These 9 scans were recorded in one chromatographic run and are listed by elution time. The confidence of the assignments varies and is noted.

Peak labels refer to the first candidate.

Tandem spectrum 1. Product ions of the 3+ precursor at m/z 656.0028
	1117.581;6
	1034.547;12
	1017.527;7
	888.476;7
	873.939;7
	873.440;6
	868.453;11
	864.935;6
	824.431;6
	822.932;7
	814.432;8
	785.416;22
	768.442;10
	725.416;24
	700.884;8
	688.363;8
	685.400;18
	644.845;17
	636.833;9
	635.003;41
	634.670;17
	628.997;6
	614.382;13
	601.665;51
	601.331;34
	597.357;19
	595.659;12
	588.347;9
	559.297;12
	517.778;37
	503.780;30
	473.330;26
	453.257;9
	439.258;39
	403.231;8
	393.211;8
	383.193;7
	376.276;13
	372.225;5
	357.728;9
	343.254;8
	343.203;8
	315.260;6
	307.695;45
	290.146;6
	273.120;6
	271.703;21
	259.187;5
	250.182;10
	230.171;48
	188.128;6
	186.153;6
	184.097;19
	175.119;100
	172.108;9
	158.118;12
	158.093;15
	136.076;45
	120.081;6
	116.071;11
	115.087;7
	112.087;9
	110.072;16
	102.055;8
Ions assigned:
mz,ion
175.119,y1
230.171,tag ion
136.076,imm(Y)
307.695,b3²⁺
517.778,b6²⁺
725.416,b4-NH3
785.416,y6
597.357,b3-NH3
634.670,precursor-CH4SO³⁺
158.093,y1-NH3
614.382,b3
1034.547,b6
868.453,y7-CH4SO
250.182,b2²⁺
453.257,b5²⁺
112.087,imm(R-NH3)
403.231,y3
393.211,y6²⁺
102.055,imm(E)
343.254,b1
688.363,y5
1017.527,b6-NH3
383.193,internal PGK(succ)
888.476,b5-NH3
315.260,a1
290.146,y2
273.120,y2-NH3
1117.581,b7-CH4SO
Sequence: (tmt)-IRDQYEM(ox)PGK(succ)LDR
Match confidence: fair, 75%
Neutral mass: 1964.987 Da

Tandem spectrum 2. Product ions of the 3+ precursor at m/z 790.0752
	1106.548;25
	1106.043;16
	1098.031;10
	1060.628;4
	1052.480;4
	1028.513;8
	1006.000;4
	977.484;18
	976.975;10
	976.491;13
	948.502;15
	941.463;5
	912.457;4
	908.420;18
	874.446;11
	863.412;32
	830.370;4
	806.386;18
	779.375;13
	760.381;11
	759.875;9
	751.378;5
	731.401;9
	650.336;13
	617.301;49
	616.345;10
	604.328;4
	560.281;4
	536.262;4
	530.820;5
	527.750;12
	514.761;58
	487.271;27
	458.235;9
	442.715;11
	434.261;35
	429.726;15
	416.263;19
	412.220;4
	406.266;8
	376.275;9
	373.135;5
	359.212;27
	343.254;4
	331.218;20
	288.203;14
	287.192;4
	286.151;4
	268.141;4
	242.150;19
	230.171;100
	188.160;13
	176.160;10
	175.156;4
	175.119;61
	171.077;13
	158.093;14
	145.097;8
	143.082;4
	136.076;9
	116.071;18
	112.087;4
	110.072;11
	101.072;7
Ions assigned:
mz,ion
230.171,tag ion
175.119,y1
359.212,b1
487.271,b2
331.218,a1
416.263,y3
977.484,b12²⁺ 13C
908.420,b5
158.093,y1-NH3
650.336,b3
779.375,b4
616.345,y5
976.975,b12²⁺
136.076,imm(Y)
101.072,imm(Q)
751.378,a4
530.820,y7²⁺
912.457,b11²⁺
1060.628,y7
286.151,y2-NH3
112.087,imm(R-NH3)
Sequence: (tmt)-EQYEEE(me)QESK(tmt)AELQR
Match confidence: tentative, 45%
Could also be: (tmt)-EQYEEEQE(me)SK(tmt)AELQR, tentative, 40%
Too few site-determining ions to place the modification firmly.
Source protein: Myosin-2 (Myh2, G3UW82)
Position in protein: 1352-1366
Neutral mass: 2367.204 Da

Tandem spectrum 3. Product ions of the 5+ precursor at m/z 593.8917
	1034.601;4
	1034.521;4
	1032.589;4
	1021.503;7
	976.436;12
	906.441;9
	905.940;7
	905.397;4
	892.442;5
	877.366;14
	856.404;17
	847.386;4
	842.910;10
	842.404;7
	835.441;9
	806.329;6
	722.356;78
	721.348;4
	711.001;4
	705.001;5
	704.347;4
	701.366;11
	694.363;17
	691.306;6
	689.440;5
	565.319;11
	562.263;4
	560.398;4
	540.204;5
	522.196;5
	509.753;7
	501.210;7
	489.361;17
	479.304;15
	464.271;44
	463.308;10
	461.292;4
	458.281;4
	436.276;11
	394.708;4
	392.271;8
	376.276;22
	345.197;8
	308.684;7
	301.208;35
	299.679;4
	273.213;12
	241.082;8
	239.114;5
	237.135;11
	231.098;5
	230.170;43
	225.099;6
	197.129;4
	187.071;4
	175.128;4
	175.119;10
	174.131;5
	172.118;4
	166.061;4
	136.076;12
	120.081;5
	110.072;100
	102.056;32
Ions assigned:
mz,ion
110.072,imm(H)
722.356,b4
464.271,b2
230.170,tag ion
301.208,b1
102.056,imm(E)
376.276,y1
856.404,b12²⁺
694.363,a4
136.076,imm(Y)
273.213,a1
436.276,a2
565.319,a3
237.135,internal VH
463.308,y2
906.441,b13²⁺ 13C
835.441,b5
905.940,b13²⁺
308.684,y3²⁺
1021.503,b7
509.753,y7²⁺
239.114,internal HT
120.081,imm(F)
231.098,internal TE
394.708,y5²⁺
299.679,y3-H2O²⁺
562.263,internal EERF
187.071,internal AD
711.001,y16³⁺
704.347,b4-H2O
Sequence: (tmt)-AYEEIADEERFEVHTEGDH(ox)SK(tmt)
Match confidence: tentative, 60%
Neutral mass: 2964.422 Da

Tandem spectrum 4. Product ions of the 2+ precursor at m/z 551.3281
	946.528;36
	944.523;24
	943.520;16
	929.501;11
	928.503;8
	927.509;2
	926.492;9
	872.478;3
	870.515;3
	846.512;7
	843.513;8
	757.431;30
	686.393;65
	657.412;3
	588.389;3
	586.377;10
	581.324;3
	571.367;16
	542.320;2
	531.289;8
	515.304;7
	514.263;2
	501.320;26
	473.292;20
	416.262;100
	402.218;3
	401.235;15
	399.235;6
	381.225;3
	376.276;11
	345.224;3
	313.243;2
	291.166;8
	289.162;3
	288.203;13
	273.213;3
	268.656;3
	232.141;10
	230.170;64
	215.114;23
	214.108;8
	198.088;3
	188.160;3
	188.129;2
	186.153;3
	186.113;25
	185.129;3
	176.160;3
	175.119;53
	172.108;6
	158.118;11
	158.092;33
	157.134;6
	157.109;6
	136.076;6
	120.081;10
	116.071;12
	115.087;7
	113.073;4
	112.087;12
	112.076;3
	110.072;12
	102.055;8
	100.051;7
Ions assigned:
mz,ion
416.262,y4
686.393,b3
230.170,tag ion
175.119,y1
158.092,y1-NH3
757.431,b4
215.114,y2-NH3
571.367,b2
112.087,imm(R-NH3)
232.141,y2
531.289,y5
157.109,y1-H2O
157.134,internal AI-CO
399.235,y4-NH3
870.515,b5
345.224,y3
185.129,internal AI
542.320,precursor-H2O²⁺
514.263,y5-NH3
Sequence: (tmt)-IK(succ)DAIGR
Match confidence: tentative, 45%
Could also be: (tmt)-LK(succ)DAIGR, tentative, 45%
The sequence fits with Ile and with Leu.
Neutral mass: 1100.642 Da

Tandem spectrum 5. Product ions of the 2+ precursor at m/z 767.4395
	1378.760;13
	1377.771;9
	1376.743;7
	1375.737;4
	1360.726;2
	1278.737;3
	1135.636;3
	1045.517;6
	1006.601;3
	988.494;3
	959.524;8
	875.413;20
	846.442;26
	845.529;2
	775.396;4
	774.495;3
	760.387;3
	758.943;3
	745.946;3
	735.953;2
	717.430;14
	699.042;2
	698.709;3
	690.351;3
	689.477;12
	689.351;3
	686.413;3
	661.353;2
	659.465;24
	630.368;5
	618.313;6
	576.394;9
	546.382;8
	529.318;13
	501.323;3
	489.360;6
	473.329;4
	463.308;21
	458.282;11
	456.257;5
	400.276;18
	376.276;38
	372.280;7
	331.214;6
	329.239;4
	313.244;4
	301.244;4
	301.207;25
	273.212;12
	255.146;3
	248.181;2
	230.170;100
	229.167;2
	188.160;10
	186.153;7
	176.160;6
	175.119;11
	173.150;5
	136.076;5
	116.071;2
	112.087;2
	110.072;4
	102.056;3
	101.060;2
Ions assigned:
mz,ion
230.170,tag ion
376.276,y1
659.465,y4
875.413,b5
458.282,b1
546.382,y3
618.313,b2
1045.517,b7
489.360,y2
774.495,y5
988.494,b6
760.387,b4
689.351,b3
845.529,y6
661.353,a3
Sequence: (tmt)-K(succ)C(cam)AADLGLK(tmt)
Match confidence: good, 90%
Precursor mass error: +0.4 ppm
Source protein: Adenosine 5'-monophosphoramidase HINT1 (Hint1, P70349)
Position in protein: 83-91
Neutral mass: 1532.864 Da
Stretches of unproven order: none

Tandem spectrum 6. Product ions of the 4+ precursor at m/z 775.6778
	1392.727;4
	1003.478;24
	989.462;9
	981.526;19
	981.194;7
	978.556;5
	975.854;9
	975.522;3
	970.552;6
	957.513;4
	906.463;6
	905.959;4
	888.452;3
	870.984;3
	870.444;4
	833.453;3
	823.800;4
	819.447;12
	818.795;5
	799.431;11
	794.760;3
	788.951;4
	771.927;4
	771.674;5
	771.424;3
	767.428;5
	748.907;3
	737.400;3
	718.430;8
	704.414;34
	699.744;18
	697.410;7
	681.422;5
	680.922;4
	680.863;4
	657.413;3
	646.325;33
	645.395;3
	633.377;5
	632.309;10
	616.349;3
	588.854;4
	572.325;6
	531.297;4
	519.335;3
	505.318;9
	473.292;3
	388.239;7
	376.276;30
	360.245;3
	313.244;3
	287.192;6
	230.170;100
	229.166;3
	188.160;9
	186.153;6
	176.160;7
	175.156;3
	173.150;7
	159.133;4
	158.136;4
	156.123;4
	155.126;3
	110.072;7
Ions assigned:
mz,ion
230.170,tag ion
704.414,y4
646.325,b4
376.276,y1
1003.478,b7
699.744,y12³⁺
819.447,y5
799.431,b15³⁺
505.318,y2
388.239,b2
906.463,b12²⁺ 13C
287.192,b1
633.377,y3
818.795,y15³⁺
771.674,precursor-NH3⁴⁺ 13C
870.444,b11²⁺
588.854,y6²⁺
771.927,precursor-NH3⁴⁺ 13C2
905.959,b12²⁺
788.951,y10²⁺
531.297,b3
360.245,a2
888.452,b6
771.424,precursor-NH3⁴⁺
737.400,internal K(tmt)YSE
473.292,internal DK(tmt)
657.413,internal ALK(tmt)D
645.395,y7²⁺
616.349,y3-NH3
Sequence: (tmt)-GTE(me)DELDK(tmt)YSEALK(tmt)DAQEK(tmt)
Match confidence: good, 85%
Precursor mass error: +0.8 ppm
Neutral mass: 3098.682 Da
Stretches of unproven order: E5-L6, K8-Y9, S10-E11

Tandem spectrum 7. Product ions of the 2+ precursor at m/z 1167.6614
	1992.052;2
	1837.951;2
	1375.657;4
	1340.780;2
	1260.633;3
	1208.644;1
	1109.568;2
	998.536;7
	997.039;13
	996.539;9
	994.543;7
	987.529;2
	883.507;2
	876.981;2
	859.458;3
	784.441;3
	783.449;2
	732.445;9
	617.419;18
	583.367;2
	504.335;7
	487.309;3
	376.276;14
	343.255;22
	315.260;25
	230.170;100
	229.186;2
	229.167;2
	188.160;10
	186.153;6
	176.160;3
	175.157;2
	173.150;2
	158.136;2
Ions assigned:
mz,ion
230.170,tag ion
315.260,a1
343.255,b1
617.419,y3
376.276,y1
997.039,y13²⁺ 13C
732.445,y4
996.539,y13²⁺
504.335,y2
994.543,y6
784.441,internal PE(me)GEK(tmt)
859.458,b11²⁺
487.309,y2-NH3
1109.568,y7
1340.780,b8
883.507,internal PE(me)GEK(tmt)V
583.367,b3
783.449,y9²⁺
987.529,y13-H2O²⁺
1208.644,y8
Sequence: (tmt)-IPE(me)GEK(tmt)VDFDDIQK(tmt)
Match confidence: good, 85%
Precursor mass error: -0.2 ppm
Source protein: Troponin T, fast skeletal muscle (Tnnt3, Q9QZ47)
Position in protein: 62-75
Neutral mass: 2333.308 Da
Stretches of unproven order: P2-E3, G4-E5, F9-D10

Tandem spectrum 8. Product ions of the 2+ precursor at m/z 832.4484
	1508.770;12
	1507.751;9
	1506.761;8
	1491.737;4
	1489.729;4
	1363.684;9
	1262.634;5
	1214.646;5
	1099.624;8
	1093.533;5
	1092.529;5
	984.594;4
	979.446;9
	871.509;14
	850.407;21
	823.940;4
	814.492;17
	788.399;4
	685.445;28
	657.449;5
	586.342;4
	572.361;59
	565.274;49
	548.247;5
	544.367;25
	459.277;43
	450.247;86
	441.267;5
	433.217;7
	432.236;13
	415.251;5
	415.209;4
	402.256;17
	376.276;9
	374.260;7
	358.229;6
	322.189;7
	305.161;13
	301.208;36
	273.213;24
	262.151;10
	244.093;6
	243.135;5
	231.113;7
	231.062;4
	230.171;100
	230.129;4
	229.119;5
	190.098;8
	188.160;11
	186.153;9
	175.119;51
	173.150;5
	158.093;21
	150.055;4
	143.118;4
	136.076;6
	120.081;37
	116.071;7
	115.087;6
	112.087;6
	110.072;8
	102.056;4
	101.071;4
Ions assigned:
mz,ion
230.171,tag ion
450.247,y3
572.361,b4
175.119,y1
565.274,y4
459.277,b3
120.081,imm(F)
301.208,b1
685.445,b5
544.367,a4
273.213,a1
850.407,y7
158.093,y1-NH3
814.492,b6
402.256,b2
871.509,b7
432.236,y3-H2O
305.161,y2-NH3
979.446,y8
1363.684,y12
1099.624,b9
433.217,y3-NH3
322.189,y2
374.260,a2
112.087,imm(R-NH3)
244.093,internal DQ
1214.646,b10
657.449,a5
229.119,internal LD
1262.634,y11
1093.533,y9 13C
1092.529,y9
243.135,internal IE
548.247,y4-NH3
441.267,b3-H2O
984.594,b8
102.056,imm(E)
823.940,precursor-NH3²⁺
231.062,internal DD
101.071,imm(Q)
Sequence: (tmt)-ATGLIEGLDDQFR
Match confidence: fair, 75%
Neutral mass: 1662.882 Da

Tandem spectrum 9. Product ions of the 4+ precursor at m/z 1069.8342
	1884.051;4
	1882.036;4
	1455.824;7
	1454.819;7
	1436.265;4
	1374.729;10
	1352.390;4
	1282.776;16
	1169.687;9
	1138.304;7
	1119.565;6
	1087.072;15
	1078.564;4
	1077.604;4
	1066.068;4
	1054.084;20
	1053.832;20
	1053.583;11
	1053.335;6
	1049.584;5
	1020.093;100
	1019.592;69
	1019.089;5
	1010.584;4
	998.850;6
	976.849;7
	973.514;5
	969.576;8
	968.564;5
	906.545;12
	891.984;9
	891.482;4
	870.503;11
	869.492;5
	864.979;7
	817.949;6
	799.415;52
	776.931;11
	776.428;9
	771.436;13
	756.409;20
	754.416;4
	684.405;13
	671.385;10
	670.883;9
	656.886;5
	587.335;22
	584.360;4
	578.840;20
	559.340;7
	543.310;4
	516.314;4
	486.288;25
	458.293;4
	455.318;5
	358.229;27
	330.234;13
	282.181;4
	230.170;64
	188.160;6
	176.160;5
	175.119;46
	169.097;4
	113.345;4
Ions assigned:
mz,ion
1020.093,y17²⁺ 13C
1019.592,y17²⁺
230.170,tag ion
799.415,b5
175.119,y1
358.229,b1
486.288,b2
587.335,b3
1053.832,precursor-CH4SO⁴⁺ 13C2
578.840,b6²⁺
1054.084,precursor-CH4SO⁴⁺ 13C3
756.409,internal PEK(tmt)GD
1282.776,y12
684.405,y6
771.436,y7
330.234,a1
906.545,y15²⁺
870.503,y8
1053.583,precursor-CH4SO⁴⁺ 13C
776.931,b10²⁺ 13C
671.385,b8²⁺ 13C
670.883,b8²⁺
776.428,b10²⁺
1169.687,y11
969.576,y9
559.340,a3
1455.824,y14 13C
1454.819,y14
1053.335,precursor-CH4SO⁴⁺
455.318,internal K(tmt)P
869.492,internal PEK(tmt)GDI
282.181,internal PAL
516.314,y4
458.293,a2
1010.584,y17-H2O²⁺
169.097,internal PA
754.416,y7-NH3
584.360,internal PEK(tmt)
Sequence: (tmt)-QQTPDK(tmt)PSPNM(ox)FYIDPEK(tmt)GDIVTVVSPALLDR via the M+2 peak
Match confidence: good, 95%
Neutral mass: 4275.308 Da (M+2 peak)
Stretches of unproven order: P4-D5, P7-S8, P9-N10, M11-D15, P16-E17, G19-D20, V22-T23, P27-A28, L29-D31

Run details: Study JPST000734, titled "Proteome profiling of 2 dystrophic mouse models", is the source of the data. Sample organism: Mus musculus. Protease: trypsin. Acquisition details: instrument Q Exactive, fragmentation HCD.